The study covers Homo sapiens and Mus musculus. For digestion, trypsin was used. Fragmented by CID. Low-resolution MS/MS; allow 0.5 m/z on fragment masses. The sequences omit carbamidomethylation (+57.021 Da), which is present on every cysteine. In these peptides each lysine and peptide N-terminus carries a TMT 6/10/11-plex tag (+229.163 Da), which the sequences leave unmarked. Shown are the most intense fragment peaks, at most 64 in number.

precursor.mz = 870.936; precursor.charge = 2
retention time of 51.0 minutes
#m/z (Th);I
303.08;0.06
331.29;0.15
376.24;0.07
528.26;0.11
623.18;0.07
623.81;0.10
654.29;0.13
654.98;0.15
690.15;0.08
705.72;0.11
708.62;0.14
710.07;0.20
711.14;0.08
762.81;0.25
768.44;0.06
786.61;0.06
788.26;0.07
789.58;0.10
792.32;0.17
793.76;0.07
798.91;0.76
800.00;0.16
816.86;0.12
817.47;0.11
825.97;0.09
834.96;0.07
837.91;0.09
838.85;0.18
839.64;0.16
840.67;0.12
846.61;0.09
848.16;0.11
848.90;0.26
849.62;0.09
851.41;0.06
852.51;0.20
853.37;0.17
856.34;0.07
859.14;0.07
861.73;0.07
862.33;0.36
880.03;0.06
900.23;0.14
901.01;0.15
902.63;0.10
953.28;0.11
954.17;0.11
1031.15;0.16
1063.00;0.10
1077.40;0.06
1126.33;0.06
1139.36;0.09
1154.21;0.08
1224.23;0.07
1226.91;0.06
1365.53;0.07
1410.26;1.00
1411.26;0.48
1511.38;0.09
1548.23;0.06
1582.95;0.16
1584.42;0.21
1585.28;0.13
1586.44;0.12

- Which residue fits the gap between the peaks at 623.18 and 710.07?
  They sit 86.89 apart, and that matches serine (S) (residue mass 87.03).

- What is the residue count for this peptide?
  11 residues long.

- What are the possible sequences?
  TPSSWNESSCK (99%)

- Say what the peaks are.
  * 303.08 = a1
* 376.24 = y1
* 623.18 = y3
* 705.72 = y10++
* 710.07 = y4
* 711.14 = y4 13C
* 788.26 = b5
* 861.73 = precursor-H2O++
* 953.28 = y6
* 1031.15 = b7
* 1139.36 = y7
* 1365.53 = b10
* 1410.26 = y10
* 1411.26 = y10 13C

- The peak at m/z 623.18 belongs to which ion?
  m/z: 623.18 | Ion: y3 | Description: the last 3 residues (SCK), charge 1+

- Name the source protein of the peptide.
  Trinucleotide repeat-containing gene 6B protein (Tnrc6b, Q8BKI2, Mus musculus), residues 755 to 765.

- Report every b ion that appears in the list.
  b5, b7 and b10.

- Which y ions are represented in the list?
  y1, y3, y4, y6, y7 and y10.